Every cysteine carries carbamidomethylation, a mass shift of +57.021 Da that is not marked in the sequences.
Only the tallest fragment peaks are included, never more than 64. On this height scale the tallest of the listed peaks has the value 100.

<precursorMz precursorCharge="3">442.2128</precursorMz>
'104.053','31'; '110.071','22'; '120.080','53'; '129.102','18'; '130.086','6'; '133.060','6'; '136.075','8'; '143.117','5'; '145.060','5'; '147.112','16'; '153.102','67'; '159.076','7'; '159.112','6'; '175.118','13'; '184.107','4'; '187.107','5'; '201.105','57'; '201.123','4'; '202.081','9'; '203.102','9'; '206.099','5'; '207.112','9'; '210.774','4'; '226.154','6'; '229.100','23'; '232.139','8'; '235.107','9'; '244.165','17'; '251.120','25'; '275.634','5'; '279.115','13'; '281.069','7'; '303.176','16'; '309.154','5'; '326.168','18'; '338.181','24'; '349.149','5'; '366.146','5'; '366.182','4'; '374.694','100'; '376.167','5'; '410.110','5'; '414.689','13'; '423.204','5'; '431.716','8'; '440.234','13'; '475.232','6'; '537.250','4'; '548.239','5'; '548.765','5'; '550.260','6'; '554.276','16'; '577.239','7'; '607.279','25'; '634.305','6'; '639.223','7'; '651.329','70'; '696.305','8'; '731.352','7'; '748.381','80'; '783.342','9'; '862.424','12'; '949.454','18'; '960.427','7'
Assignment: PMFSNPPNHGAR
Match probability: 0.99
Other candidates: none
Modified residues: none
Monoisotopic mass: 1323.6142 Da
Precursor mass error: +1.8 ppm
Intensity explained: 67%
Backbone bonds with an ion: 9 of 11
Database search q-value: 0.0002
From protein: Aspartate aminotransferase (LOC116291719, A0A6P8HQA5)
Protein positions: 294-305
Observed mass: 1323.617 Da
Order taken from the database: P1-M2, G10-A11
Fragment matches:
imm. M: 104.053
imm. H: 110.071
imm. F: 120.080
y1: 175.118
a2: 201.105
int SN: 202.081
int FS-CO: 207.112
b2: 229.100
int FS: 235.107
int MF-CO: 251.120
int MF: 279.115
y3: 303.176
int NPP: 309.154
y6^2+: 326.168
int FSN: 349.149
int MFS: 366.146
y7-NH3^2+: 366.182
y7^2+: 374.694
b3: 376.167
y4-NH3: 423.204
y8^2+: 431.716
y4: 440.234
y9^2+: 475.232
y5-NH3: 537.250
y10^2+: 548.765
y5: 554.276
b5: 577.239
y6-NH3: 634.305
y6: 651.329
y7-NH3: 731.352
y7: 748.381
y8: 862.424
y9: 949.454

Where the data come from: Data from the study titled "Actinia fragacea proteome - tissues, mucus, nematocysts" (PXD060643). Species: Actinia fragacea. Conditions of this sample: extract: SDT buffer protein extract, trypsin digest. Cleavage enzyme: trypsin. Instrument | Q Exactive HF.